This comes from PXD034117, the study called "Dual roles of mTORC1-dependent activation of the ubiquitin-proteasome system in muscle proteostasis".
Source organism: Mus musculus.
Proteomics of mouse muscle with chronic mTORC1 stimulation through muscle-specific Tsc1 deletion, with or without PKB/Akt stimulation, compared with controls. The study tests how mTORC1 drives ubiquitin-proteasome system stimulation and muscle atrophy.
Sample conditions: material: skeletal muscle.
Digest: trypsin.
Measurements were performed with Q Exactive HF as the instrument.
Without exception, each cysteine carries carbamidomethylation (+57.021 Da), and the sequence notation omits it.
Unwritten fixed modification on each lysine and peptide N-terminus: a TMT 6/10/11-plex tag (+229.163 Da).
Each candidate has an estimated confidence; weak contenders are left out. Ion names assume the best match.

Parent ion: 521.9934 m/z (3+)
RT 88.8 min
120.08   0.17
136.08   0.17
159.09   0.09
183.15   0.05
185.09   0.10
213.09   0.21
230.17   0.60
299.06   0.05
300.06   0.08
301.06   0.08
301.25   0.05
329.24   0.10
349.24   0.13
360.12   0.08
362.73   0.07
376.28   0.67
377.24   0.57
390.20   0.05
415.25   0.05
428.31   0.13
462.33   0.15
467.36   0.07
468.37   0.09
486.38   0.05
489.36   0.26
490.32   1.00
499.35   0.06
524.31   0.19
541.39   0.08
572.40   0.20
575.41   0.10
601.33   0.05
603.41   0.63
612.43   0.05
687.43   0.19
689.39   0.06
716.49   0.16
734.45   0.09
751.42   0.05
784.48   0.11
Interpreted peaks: 376.28 (y1), 489.36 (y2), 751.42 (y4), 377.24 (b1), 490.32 (b2), 603.41 (b3), 716.49 (b4), 572.40 (y3-CH4SO), 687.43 (y4-CH4SO), 784.48 (y5-CH4SO), 349.24 (a1), 462.33 (a2), 575.41 (a3), 185.09 (int PD-CO), 213.09 (int PD), 360.12 (int PDM[+15.9949]), 120.08 (imm F), 230.17 (cleaved tag)
Putative IDs: {"FLILPDM[+15.9949]LK": "99%"}
Mods: oxidation on M7
Error: +4.6 ppm
Share of listed intensity explained: 76%
Backbone bonds with an ion: 7 of 8
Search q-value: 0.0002
Order not shown by the fragments: D6-M7